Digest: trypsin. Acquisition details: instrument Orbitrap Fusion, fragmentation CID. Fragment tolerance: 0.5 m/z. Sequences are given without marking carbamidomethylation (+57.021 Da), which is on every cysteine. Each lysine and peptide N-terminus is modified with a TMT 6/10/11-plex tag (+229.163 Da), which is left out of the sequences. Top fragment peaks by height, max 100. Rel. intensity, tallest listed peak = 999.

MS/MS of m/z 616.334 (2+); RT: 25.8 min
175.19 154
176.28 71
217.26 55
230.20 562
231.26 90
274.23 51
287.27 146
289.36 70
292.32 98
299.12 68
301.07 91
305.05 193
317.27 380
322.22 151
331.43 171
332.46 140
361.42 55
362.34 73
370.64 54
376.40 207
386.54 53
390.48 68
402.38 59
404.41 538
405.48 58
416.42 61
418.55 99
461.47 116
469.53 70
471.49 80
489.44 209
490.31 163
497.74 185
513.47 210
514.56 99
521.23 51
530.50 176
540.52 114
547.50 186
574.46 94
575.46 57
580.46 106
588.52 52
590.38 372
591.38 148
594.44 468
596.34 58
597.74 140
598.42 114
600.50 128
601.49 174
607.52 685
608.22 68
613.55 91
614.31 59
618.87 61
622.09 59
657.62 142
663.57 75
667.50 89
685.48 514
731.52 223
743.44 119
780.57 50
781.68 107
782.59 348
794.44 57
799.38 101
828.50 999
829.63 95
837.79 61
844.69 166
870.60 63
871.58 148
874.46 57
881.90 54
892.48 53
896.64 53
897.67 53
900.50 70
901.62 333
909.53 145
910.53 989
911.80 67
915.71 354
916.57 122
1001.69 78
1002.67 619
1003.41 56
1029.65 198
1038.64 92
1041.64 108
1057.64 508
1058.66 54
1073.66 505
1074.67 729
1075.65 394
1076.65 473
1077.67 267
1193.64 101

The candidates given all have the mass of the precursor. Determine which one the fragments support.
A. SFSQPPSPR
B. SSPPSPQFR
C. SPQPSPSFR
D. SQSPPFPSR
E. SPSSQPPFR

SSPPSPQFR, labeled B. b and y ion matches: 4 for A, 14 for B, 6 for C, 4 for D and 8 for E.

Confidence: 99%
Matched peaks: 175.19: y1+; 274.23: y4++; 289.36: a1+; 317.27: b1+; 322.22: y2+; 376.40: a2+; 404.41: b2+; 405.48: b2+ isotope; 547.50: y4+; 580.46: b4-H2O+; 598.42: b4+; 607.52: precursor-H2O++; 667.50: b5-H2O+; 685.48: b5+; 731.52: y6+; 782.59: b6+; 828.50: y7+; 829.63: y7+ isotope; 892.48: b7-H2O+; 910.53: b7+; 915.71: y8+; 916.57: y8+ isotope; 1029.65: a8+; 1057.64: b8+; 1058.66: b8+ isotope